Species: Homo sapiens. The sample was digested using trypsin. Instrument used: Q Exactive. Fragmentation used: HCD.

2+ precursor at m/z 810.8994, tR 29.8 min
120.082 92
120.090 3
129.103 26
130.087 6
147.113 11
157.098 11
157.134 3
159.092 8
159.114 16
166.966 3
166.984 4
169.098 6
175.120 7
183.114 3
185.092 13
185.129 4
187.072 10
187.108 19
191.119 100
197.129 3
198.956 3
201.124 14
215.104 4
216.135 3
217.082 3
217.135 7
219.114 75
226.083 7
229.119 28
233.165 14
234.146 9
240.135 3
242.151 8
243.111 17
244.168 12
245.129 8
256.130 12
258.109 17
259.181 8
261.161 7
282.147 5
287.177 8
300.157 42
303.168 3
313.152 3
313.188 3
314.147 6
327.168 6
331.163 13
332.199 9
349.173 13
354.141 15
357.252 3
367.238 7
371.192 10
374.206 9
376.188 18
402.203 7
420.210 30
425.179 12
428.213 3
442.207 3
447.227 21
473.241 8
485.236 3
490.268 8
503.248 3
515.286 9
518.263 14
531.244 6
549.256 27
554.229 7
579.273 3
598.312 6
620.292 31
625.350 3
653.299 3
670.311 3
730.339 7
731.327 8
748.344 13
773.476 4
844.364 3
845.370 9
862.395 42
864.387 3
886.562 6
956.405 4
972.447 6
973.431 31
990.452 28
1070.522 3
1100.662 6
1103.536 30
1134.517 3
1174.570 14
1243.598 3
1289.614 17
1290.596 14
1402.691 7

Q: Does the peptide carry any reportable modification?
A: Yes, the following: formylation on S13.

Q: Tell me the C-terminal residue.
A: It is lysine (K).

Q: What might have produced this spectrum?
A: AFLDALQNQAEAS[Formyl]SK
Confidence in the match: 90%
Competing matches: none close

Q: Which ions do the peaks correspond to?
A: 120.08 = F immonium; 129.10 = y1-H2O; 130.09 = y1-NH3; 147.11 = y1; 157.13 = int. AL-CO; 185.13 = int. AL; 187.07 = int. DA; 191.12 = a2; 201.12 = int. LD-CO; 216.14 = y2-H2O; 219.11 = b2; 229.12 = int. LD; 233.17 = int. FL-CO; 234.15 = y2; 242.15 = int. LQ; 243.11 = int. QN; 261.16 = int. FL; 300.16 = int. LDA; 313.19 = int. ALQ; 314.15 = int. NQA; 331.16 = y3-H2O; 332.20 = b3; 349.17 = y3; 376.19 = int. FLD; 402.20 = y4-H2O; 420.21 = y4; 428.21 = int. DALQ; 442.21 = int. QNQA; 447.23 = b4; 490.27 = a5; 518.26 = b5; 531.24 = y5-H2O; 549.26 = y5; 579.27 = y11-NH3++; 620.29 = y6; 730.34 = y7-H2O; 731.33 = y7-NH3; 748.34 = y7; 845.37 = y8-NH3; 862.40 = y8; 972.45 = y9-H2O; 973.43 = y9-NH3; 990.45 = y9; 1103.54 = y10; 1174.57 = y11; 1289.61 = y12; 1402.69 = y13

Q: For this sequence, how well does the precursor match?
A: Referenced to the computed m/z of 810.8968, the error is +3.2 ppm.